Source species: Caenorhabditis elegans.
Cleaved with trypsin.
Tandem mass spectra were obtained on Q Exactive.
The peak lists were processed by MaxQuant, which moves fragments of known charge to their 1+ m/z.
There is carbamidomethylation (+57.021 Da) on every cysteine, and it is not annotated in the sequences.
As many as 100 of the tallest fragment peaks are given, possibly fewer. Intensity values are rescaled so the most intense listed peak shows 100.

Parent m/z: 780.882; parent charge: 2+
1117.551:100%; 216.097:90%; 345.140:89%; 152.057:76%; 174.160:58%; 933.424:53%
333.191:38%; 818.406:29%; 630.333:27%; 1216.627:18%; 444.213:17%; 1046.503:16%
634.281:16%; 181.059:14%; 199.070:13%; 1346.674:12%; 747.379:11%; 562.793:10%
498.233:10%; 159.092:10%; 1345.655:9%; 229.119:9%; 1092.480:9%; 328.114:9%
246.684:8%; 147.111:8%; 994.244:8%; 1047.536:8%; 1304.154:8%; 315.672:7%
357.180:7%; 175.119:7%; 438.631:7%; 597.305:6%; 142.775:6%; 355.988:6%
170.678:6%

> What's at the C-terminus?
Lysine (K).

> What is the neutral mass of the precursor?
1559.749 Da, from (m/z − 1.00728) × 2.

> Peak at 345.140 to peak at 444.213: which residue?
That is a gap of 99.073, so it matches valine (V) (residue mass 99.068).

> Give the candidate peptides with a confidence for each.
SQEVAIDALGDEWK
Match confidence: 99%
Alternatives: none

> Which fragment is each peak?
- 147.111: y1
- 159.092: immonium W
- 199.070: b2-NH3
- 216.097: b2
- 229.119: int. EV
- 328.114: b3-NH3
- 333.191: y2
- 345.140: b3
- 444.213: b4
- 634.281: y5
- 747.379: y6
- 818.406: y7
- 933.424: y8
- 1046.503: y9
- 1117.551: y10
- 1216.627: y11
- 1345.655: y12

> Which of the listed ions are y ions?
y1, y2, y5, y6, y7, y8, y9, y10, y11 and y12.